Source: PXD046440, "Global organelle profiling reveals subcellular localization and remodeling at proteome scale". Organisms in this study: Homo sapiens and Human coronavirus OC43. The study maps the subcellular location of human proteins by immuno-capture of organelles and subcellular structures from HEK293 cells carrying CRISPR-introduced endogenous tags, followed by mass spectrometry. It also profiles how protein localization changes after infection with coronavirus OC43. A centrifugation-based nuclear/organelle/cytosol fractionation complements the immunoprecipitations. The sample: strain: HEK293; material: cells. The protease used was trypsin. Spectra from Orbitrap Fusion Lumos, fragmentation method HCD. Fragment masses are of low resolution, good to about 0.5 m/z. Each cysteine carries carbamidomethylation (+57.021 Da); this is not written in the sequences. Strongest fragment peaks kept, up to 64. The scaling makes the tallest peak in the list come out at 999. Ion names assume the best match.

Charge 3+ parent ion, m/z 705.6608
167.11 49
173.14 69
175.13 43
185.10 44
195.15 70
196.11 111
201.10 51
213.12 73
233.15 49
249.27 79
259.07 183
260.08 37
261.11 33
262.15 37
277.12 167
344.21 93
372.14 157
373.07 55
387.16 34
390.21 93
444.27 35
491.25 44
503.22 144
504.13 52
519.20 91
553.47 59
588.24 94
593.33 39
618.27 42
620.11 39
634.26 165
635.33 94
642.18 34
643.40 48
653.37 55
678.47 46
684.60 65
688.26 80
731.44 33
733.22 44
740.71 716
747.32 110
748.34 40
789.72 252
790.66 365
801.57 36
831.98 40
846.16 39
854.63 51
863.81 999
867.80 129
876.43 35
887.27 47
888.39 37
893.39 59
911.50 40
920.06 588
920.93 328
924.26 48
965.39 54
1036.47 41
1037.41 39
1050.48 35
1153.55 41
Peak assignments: 175.13 y1 | 262.15 y2 | 503.22 y4 | 634.26 y5 | 747.32 y6 | 876.43 y7 | 1036.47 y8 | 740.71 y12^2+ | 789.72 y13^2+ | 920.06 y15^2+ | 277.12 b2 | 259.07 b2-H2O | 618.27 b5-H2O | 372.14 b3-H2O or y3-H2O | 390.21 y3 or b3 | 519.20 b4-H2O or y8^2+ | 863.81 y14^2+ or b14^2+ | 504.13 y4 M+1 | 748.34 y6 M+1
Suggested sequence: EM[Oxidation]IFVGRDDCELMLQSR
Confidence in the match: 99%
Other possibilities: n/a
Formula: C87H143N25O30S3 | Calculated mass: 2113.9595 Da | Precursor error: +0.5 ppm | Cleavages seen: 10 of 16 | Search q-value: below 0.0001 | Protein: Centrosomal protein of 170 kDa (CEP170, Q5SW79) | Taxon: Homo sapiens